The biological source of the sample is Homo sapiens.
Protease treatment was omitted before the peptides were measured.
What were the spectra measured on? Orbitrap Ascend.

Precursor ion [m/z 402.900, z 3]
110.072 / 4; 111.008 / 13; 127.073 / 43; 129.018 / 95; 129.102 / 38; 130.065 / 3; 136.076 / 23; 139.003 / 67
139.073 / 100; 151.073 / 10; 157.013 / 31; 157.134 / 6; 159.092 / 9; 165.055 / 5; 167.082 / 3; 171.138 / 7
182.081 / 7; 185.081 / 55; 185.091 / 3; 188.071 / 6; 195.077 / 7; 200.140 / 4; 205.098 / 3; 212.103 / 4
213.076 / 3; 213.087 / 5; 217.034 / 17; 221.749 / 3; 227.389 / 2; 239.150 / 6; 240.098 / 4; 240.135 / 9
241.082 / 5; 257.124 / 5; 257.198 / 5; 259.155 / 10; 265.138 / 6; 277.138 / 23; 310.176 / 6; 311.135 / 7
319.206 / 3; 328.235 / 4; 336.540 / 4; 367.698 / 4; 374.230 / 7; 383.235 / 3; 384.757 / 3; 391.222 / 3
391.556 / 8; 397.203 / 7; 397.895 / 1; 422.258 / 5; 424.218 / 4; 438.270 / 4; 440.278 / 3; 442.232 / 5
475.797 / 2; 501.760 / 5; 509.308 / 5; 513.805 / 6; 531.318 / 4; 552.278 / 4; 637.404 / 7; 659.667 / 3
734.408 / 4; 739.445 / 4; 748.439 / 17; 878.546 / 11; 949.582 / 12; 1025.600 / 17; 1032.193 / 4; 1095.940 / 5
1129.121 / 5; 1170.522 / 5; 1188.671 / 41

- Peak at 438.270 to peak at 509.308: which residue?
  The observed gap, 71.038, agrees with the residue mass of alanine (A), 71.037.

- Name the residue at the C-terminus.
  Y, that is, tyrosine.

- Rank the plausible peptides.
  QEALQKAKKY (confidence 99%)

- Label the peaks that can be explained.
  136.076	imm. Y
182.081	y1
240.098	b2-H2O
241.082	b2-NH3
310.176	y2
311.135	b3-H2O
319.206	y5(2+)
383.235	y6(2+)
424.218	b4-H2O
438.270	y3
442.232	b4
509.308	y4
552.278	b5-H2O
637.404	y5
748.439	y6-NH3
878.546	y7
949.582	y8

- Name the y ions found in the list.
  y1, y2, y3, y4, y5, y6, y7 and y8.

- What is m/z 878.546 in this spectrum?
  At m/z 878.546: y7, corresponding to the last 7 residues (LQKAKKY), charge 1+.